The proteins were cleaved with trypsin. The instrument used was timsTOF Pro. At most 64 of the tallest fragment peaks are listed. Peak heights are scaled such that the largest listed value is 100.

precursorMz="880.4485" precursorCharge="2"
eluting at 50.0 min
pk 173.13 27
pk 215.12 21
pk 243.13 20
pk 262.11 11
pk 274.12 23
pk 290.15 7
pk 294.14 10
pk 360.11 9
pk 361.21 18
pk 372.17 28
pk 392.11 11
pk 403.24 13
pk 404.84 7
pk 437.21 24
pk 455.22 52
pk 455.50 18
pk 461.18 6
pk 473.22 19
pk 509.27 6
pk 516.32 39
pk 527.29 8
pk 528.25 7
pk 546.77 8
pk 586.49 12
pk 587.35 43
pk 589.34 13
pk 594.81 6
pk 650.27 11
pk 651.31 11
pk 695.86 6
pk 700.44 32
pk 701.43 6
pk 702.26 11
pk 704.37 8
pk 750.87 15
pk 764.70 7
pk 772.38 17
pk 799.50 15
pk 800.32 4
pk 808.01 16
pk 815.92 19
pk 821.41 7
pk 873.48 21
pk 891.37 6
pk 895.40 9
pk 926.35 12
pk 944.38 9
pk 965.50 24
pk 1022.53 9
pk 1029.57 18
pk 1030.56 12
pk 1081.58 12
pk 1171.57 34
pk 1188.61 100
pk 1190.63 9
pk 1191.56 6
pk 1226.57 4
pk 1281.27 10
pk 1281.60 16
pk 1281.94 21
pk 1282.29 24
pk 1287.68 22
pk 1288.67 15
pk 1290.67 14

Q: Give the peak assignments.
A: y2 +DR at 290.15; y3 +L at 403.24; y4 +L at 516.32; y5 +A at 587.35; y6 +L at 700.44; y7 +V at 799.50; y10 +C(cam)ND at 1188.61; y10++ at 594.81; y11 +V at 1287.68; y14++ +LET at 815.92; b2 +EL at 243.13; b3 +E at 372.17; b4 +T at 473.22; y10-NH3 at 1171.57; y13-NH3++ at 750.87; b4-H2O at 455.22; b8-NH3 at 944.38; b11-H2O at 1226.57

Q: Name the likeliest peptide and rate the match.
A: {"ELETVC(cam)NDVLALLDR": "confident"}

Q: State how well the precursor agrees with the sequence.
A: The deviation from the calculated m/z of 880.4484 is +0.1 ppm.

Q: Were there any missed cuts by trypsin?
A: No missed cleavages.

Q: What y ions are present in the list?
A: y2, y3, y4, y5, y6, y7, y10, y11 and y14.

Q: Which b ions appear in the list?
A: b2, b3 and b4.